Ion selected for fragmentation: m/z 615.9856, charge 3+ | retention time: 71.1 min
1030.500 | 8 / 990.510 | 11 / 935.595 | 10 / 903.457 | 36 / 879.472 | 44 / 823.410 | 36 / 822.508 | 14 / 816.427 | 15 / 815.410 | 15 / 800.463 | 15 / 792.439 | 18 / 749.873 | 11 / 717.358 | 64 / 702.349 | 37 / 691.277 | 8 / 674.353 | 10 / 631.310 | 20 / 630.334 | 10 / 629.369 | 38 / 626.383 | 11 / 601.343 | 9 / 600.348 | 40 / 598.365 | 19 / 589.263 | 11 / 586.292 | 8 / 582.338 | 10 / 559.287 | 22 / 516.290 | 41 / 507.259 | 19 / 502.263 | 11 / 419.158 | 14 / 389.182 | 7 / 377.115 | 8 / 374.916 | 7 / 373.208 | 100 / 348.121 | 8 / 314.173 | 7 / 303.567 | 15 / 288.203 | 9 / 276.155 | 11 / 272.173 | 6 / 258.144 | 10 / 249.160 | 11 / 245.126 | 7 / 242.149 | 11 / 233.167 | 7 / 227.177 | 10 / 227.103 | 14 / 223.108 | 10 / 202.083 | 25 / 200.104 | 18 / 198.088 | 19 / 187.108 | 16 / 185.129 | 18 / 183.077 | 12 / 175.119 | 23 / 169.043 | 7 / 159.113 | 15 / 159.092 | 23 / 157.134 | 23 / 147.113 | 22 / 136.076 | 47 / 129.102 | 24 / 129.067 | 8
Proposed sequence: LAEW[Dioxidation]VAIQSVSAWPEK
Reliability: good, 85%
Modifications: dioxidation on W4
Intensity explained: 42%
Source protein: Cytosolic non-specific dipeptidase (CNDP2, Q3ZC84)
Taxon: Bos taurus
Observed mass: 1844.935 Da
Matched peaks:
373.208: y3
717.358: y6
702.349: b6
903.457: y8
129.102: y1-H2O
159.092: Imm-W
157.134: a2
559.287: y4
147.113: y1
631.310: b5
507.259: y9-H2O²⁺
185.129: b2
187.108: y3²⁺
816.427: y7
419.158: int. AEW[Dioxidation]
276.155: y2
258.144: y2-H2O
674.353: a6
314.173: b3
389.182: int. W[Dioxidation]VA

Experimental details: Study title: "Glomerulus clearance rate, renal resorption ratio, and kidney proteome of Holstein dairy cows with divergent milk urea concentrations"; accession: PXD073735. The sample was obtained from Bos taurus. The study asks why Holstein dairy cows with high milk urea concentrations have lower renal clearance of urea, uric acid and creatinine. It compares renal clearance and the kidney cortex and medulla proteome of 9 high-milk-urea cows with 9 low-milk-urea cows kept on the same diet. Recorded for this sample: strain: German Holstein; material: kidney cortex and medulla; medium: total mixed ration, 15% crude protein. Protease used: trypsin. These spectra were measured on Q Exactive HF.